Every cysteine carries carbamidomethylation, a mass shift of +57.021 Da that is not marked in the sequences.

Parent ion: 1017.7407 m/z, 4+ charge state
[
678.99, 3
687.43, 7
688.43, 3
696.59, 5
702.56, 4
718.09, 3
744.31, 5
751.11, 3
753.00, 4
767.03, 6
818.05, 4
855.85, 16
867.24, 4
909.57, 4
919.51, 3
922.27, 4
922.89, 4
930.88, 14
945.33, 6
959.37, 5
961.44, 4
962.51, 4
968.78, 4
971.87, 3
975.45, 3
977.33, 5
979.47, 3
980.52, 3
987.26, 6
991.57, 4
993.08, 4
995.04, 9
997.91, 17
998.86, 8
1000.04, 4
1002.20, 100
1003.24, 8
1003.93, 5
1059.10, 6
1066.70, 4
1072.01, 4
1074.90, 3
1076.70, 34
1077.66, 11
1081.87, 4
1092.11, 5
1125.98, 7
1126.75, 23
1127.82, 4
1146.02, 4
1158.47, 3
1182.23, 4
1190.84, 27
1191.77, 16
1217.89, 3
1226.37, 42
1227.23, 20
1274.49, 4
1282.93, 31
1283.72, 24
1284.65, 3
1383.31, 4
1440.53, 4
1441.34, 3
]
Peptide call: SM[Oxidation]DNNRNLDLDSIIAEVKAQYEEIAQRSRAEAESW
ID confidence: 0.90
Monoisotopic mass: 4066.9291 Da
Precursor mass error: +1.1 ppm
Intensity explained: 26%
Bonds covered: 5 of 34
Observed mass: 4066.934 Da
Order not shown by the fragments: S1-L8, D9-I13, E16-V17, K18-W35
Ion assignments:
1226.37 → y21²⁺
1076.70 → y18²⁺
1282.93 → y22²⁺
1190.84 → y20²⁺
855.85 → y22³⁺
961.44 → b8

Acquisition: The sample was sourced from Homo sapiens. Experimental condition: method: Orbitrap Fusion Lumos, chymotrypsin digest, CID. Protease: chymotrypsin. Acquired with CID fragmentation. Fragments were measured at unit resolution, so match them within 0.5 m/z.